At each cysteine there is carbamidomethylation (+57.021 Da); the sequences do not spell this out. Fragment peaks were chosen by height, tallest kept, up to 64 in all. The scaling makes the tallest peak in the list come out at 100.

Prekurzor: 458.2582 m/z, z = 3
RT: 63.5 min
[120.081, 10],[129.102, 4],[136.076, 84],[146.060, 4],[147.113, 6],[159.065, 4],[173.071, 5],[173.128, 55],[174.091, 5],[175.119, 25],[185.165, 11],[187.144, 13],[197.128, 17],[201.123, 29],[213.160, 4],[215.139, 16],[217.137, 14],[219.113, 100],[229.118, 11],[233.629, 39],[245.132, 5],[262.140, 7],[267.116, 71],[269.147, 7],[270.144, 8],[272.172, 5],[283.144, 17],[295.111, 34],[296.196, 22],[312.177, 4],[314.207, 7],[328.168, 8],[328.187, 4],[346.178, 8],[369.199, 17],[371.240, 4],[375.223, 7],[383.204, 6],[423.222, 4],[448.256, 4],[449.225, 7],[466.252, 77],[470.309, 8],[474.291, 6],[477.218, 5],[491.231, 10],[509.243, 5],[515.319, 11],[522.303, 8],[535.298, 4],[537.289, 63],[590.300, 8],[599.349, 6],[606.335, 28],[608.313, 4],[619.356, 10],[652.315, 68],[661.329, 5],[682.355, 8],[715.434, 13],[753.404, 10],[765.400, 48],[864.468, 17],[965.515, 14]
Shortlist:
#1 K(gg)FAEALEVVPR (probable, 90%)
Mods: a diglycine remnant of ubiquitin on K1 | Molecular formula: C62H101N17O18 | Theoretical neutral mass: 1371.7510 Da | Source protein: CCT-theta (A0A0F7SXH2) | Protein's organism: Phaffia rhodozyma | Observed mass: 1371.753 Da | Order not shown by the fragments: K1-A5
Annotation:
  175.119 y1
  272.172 y2
  371.240 y3
  470.309 y4
  599.349 y5
  661.329 b5
  120.081 imm F

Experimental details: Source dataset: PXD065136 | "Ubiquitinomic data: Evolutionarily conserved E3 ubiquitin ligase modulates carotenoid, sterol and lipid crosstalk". The biological material was derived from Phaffia rhodozyma. Experimental condition: strain: CBS 6938; material: cells; time: 12 h culture; extract: K-ε-GG ubiquitin remnant peptide enrichment. The digestion used trypsin. MS instrument: Q Exactive HF-X | fragmentation: HCD.